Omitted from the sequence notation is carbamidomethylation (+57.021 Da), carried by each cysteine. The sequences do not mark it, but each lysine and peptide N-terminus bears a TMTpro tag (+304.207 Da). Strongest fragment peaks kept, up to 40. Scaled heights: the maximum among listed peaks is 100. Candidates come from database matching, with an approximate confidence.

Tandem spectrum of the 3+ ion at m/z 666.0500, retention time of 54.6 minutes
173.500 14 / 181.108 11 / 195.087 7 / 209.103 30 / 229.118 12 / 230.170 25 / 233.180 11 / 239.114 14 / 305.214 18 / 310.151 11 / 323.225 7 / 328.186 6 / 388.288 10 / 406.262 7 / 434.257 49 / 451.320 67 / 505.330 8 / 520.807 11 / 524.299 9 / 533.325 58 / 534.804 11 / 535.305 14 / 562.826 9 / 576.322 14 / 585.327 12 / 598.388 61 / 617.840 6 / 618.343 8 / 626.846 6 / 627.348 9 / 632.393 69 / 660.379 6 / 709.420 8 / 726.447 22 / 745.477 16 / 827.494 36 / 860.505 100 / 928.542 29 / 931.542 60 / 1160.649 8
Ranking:
  EVVLDAHTTQFK (almost certain, 99%)
Theoretical neutral mass: 1995.1286 Da
Explained intensity: 87%
Bond coverage: 11 of 11
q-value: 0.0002
From protein: 1-phosphatidylinositol 4,5-bisphosphate phosphodiesterase beta-3 (Plcb3, Q99JE6)
Neutral mass: 1995.128 Da
Annotation: 181.108 [int(AH-CO)] | 209.103 [int(AH)] | 229.118 [int(LD)] | 239.114 [int(HT)] | 305.214 [tag ion] | 310.151 [int(AHT)] | 328.186 [int(VLD)] | 406.262 [a1] | 434.257 [b1] | 451.320 [y1] | 505.330 [a2] | 524.299 [y6-H2O^2] | 533.325 [b2] | 534.804 [b7^2] | 535.305 [b7^2 M+1] | 576.322 [b8-H2O^2] | 585.327 [b8^2] | 598.388 [y2] | 626.846 [b9-H2O^2] | 627.348 [b9-H2O^2 M+1] | 632.393 [b3] | 660.379 [parent-NH3^3] | 709.420 [y3-NH3] | 726.447 [y3] | 745.477 [b4] | 827.494 [y4] | 860.505 [b5] | 928.542 [y5] | 931.542 [b6]

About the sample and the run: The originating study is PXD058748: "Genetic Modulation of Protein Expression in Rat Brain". This one is from Rattus norvegicus. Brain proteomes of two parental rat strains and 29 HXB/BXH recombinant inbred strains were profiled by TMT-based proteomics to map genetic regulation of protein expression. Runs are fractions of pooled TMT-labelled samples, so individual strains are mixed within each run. Sample conditions: material: whole brain. The protein sample was treated with trypsin for digestion. The instrument was Orbitrap Fusion, and the fragmentation method was HCD.